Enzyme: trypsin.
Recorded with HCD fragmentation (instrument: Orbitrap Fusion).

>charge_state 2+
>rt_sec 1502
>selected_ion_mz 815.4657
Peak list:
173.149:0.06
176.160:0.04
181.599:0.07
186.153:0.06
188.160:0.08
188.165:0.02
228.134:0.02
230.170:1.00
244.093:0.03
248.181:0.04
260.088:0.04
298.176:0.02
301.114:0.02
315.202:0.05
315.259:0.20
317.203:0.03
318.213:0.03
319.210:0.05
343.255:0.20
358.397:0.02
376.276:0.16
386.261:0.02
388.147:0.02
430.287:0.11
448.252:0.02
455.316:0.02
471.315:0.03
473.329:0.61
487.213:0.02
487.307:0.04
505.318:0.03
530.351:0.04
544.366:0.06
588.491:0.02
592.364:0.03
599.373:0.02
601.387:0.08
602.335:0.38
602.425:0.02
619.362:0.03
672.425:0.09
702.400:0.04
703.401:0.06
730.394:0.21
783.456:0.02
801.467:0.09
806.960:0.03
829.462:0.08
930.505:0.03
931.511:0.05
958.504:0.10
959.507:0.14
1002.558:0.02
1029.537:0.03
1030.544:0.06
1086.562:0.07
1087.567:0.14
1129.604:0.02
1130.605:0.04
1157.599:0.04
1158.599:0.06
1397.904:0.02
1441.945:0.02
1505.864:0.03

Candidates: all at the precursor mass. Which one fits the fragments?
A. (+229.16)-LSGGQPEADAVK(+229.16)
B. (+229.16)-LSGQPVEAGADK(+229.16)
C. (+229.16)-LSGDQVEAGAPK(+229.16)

(C)
Series b and y, matched ions: 4 for A, 5 for B and 16 for C.

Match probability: 99%
Ions assigned: [(376.28, "y1"), (473.33, "y2"), (544.37, "y3"), (601.39, "y4"), (672.43, "y5"), (801.47, "y6"), (343.26, "b1"), (430.29, "b2"), (487.31, "b3"), (602.34, "b4"), (730.39, "b5"), (829.46, "b6"), (958.50, "b7"), (1029.54, "b8"), (1086.56, "b9"), (1157.60, "b10"), (455.32, "y2-H2O"), (783.46, "y6-H2O"), (315.26, "a1"), (702.40, "a5"), (930.51, "a7"), (1129.60, "a10"), (228.13, "int. QV"), (244.09, "int. DQ"), (260.09, "int. SGD"), (301.11, "int. GDQ"), (388.15, "int. SGDQ"), (230.17, "intact tag"), (1158.60, "b10 M+1")]